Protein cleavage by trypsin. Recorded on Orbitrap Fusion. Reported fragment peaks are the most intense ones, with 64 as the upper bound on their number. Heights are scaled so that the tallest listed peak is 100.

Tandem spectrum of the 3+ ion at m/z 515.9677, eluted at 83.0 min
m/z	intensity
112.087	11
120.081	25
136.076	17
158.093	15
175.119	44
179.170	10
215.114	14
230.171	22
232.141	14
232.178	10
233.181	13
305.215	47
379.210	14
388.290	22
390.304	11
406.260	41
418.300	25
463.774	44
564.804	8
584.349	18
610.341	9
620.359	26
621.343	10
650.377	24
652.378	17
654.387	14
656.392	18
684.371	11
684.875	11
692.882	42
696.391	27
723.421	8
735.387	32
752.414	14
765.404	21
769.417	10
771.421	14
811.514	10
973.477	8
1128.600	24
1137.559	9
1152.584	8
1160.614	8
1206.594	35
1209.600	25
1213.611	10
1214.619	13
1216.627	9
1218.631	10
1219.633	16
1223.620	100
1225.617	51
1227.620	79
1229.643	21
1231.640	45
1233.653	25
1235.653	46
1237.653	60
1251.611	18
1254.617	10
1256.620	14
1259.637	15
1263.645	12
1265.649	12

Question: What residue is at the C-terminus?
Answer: Residue: arginine (R).

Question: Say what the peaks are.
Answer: [(175.119, "y1"), (232.141, "y2"), (379.210, "y3"), (811.514, "y4"), (406.260, "y4++"), (463.774, "y5++"), (1128.600, "y7"), (564.804, "y7++"), (418.300, "b1"), (620.359, "b3"), (735.387, "b4"), (584.349, "b5++"), (158.093, "y1-NH3"), (215.114, "y2-NH3"), (390.304, "a1"), (112.087, "imm(R-NH3)"), (120.081, "imm(F)"), (305.215, "cleaved tag")]

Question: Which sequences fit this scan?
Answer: [TMTpro]-ISDDK[TMTpro]FGR
Match probability: 99%